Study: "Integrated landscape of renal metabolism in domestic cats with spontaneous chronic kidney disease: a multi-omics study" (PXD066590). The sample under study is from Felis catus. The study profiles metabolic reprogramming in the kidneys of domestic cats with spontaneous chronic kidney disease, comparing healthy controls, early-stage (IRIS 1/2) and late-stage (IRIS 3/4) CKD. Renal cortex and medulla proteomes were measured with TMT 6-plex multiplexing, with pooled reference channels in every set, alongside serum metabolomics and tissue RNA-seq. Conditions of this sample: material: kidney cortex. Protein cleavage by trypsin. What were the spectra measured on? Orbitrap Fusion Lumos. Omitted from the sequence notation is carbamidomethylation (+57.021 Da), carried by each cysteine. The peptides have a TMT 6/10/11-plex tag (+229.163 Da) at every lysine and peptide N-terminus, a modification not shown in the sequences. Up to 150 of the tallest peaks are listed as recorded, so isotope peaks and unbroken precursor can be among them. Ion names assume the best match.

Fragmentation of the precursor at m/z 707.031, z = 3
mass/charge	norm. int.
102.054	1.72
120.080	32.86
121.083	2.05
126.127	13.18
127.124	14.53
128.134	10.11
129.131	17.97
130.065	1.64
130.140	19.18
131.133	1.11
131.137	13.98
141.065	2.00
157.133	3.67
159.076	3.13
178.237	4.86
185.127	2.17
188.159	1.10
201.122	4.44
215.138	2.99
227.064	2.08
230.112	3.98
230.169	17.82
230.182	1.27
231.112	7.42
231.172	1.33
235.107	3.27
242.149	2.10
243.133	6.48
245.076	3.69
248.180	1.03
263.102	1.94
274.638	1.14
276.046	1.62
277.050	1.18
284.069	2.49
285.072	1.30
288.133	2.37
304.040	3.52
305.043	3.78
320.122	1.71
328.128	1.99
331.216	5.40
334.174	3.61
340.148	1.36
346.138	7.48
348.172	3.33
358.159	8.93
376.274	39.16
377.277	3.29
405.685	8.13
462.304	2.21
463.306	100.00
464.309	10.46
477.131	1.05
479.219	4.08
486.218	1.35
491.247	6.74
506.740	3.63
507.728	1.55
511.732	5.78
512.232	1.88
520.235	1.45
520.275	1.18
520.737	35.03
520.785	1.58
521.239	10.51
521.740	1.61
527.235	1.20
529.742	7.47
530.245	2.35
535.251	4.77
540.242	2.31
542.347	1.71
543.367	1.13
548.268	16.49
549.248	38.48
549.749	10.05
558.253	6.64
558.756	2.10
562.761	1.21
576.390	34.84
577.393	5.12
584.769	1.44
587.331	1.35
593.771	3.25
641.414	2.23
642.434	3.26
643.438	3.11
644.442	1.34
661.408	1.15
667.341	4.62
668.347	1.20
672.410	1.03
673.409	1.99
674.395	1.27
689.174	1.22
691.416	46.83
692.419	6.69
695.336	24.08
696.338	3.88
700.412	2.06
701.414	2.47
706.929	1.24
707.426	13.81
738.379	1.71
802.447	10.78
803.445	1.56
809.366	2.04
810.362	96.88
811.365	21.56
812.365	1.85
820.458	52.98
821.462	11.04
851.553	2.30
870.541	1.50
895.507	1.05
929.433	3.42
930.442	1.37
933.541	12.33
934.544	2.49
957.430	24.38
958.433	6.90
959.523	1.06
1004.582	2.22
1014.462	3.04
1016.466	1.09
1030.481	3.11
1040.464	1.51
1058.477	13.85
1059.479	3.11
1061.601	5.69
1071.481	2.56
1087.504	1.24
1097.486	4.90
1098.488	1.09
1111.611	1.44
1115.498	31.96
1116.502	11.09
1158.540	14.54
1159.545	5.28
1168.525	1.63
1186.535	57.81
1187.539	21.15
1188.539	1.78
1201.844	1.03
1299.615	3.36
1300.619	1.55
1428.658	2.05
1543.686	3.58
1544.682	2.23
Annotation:
376.274	y1
463.306	y2
576.390	y3
691.416	y4
820.458	y5
933.541	y6
1004.582	y7
1061.601	y8
331.216	b1
491.247	b2
548.268	b3
695.336	b4
810.362	b5
957.430	b6
1058.477	b7
1115.498	b8
1186.535	b9
1299.615	b10
1428.658	b11
1543.686	b12
673.409	y4-H2O
674.395	y4-NH3
802.447	y5-H2O
1040.464	b7-H2O
1097.486	b8-H2O
1168.525	b9-H2O
520.275	a3
667.341	a4
929.433	a6
1030.481	a7
1087.504	a8
1158.540	a9
141.065	TG-H2O internal
157.133	AI-CO internal
159.076	TG internal
185.127	AI internal
201.122	IS internal
215.138	IE-CO internal
227.064	ED-H2O internal
230.112	TGA internal
235.107	FD-CO internal
242.149	GAI internal
243.133	IE internal
245.076	ED internal
263.102	FD internal
320.122	GFD internal
340.148	IED-H2O internal
358.159	IED internal
102.054	immonium E
120.080	immonium F
230.169	cleaved tag
126.127	tag reporter
127.124	tag reporter
128.134	tag reporter
129.131	tag reporter
130.140	tag reporter
131.133	tag reporter
131.137	tag reporter
121.083	immonium F 13C
231.172	cleaved tag 13C
377.277	y1 13C
464.309	y2 13C
577.393	y3 13C
668.347	a4 13C
692.419	y4 13C
696.338	b4 13C
803.445	y5-H2O 13C
811.365	b5 13C
812.365	b5 13C2
821.462	y5 13C
930.442	a6 13C
934.544	y6 13C
958.433	b6 13C
1059.479	b7 13C
1098.488	b8-H2O 13C
1116.502	b8 13C
1159.545	a9 13C
1187.539	b9 13C
1188.539	b9 13C2
1300.619	b10 13C
1544.682	b12 13C
Call: TCGFDFTGAIEDISK (prob. 0.99)
Chemical formula: C88[13C]8H149N19[15N]2O30S; Theoretical neutral mass: 2118.0709 Da; Intensity explained: 78%; Bonds covered: 14 of 14; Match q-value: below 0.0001; From protein: Aspartate aminotransferase (GOT2, A0ABI7W0V2); Protein positions: 143-157; Protein's organism: Felis catus; Precursor neutral mass: 2118.071 Da